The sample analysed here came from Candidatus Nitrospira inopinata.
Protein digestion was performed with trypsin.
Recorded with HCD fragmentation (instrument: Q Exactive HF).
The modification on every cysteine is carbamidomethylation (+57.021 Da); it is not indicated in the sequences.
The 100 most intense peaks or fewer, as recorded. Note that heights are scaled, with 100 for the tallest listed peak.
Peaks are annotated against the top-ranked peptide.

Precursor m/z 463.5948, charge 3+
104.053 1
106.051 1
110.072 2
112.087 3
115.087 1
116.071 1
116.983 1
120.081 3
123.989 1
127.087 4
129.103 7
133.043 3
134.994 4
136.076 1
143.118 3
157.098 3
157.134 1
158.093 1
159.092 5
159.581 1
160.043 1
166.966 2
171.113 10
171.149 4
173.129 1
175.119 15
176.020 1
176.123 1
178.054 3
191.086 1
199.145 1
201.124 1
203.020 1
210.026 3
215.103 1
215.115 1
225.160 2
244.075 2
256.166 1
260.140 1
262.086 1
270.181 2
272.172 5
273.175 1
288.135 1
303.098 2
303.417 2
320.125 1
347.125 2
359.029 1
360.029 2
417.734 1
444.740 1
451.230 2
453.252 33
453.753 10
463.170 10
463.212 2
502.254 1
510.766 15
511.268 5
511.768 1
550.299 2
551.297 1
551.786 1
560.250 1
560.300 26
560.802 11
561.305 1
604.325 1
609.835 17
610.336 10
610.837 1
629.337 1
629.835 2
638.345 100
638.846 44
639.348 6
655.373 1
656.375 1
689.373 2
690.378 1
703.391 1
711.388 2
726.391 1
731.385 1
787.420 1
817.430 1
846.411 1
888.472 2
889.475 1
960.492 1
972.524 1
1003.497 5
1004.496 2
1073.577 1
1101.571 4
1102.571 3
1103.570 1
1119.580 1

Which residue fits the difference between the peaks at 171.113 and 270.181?
Subtraction gives 99.068, which matches the residue mass of valine (V) (99.068).

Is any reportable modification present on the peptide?
No modification to report.

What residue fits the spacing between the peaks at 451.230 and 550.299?
The gap amounts to 99.069; the matching residue is valine (V) at residue mass 99.068.

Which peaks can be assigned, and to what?
Imm-R-NH3 at 112.087, Imm-F at 120.081, internal GV-CO at 129.103, a2 at 143.118, internal GV at 157.098, y1-NH3 at 158.093, b2 at 171.113, internal VV-CO at 171.149, y1 at 175.119, y1 iso1 at 176.123, internal VV at 199.145, internal VD at 215.103, internal GVV at 256.166, b3 at 270.181, y6^2+ at 417.734, y7-NH3^2+ at 444.740, y3 at 451.230, y7^2+ at 453.252, y7^2+ iso1 at 453.753, y8-NH3^2+ at 502.254, y8^2+ at 510.766, y8^2+ iso1 at 511.268, y8^2+ iso2 at 511.768, y4 at 550.299, y4 iso1 at 551.297, y9-NH3^2+ at 551.786, y9^2+ at 560.300, y9^2+ iso1 at 560.802, y9^2+ iso2 at 561.305, y10^2+ at 609.835, y10^2+ iso1 at 610.336, y10^2+ iso2 at 610.837, y11-H2O^2+ at 629.337, y11-NH3^2+ at 629.835, y11^2+ at 638.345, y11^2+ iso1 at 638.846, y11^2+ iso2 at 639.348, y5-NH3 at 689.373, y5-NH3 iso1 at 690.378, y6-NH3 at 817.430, y7-NH3 at 888.472, y7-NH3 iso1 at 889.475, y8-NH3 at 1003.497, y8-NH3 iso1 at 1004.496

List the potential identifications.
IGVVDAQRVFER, 99%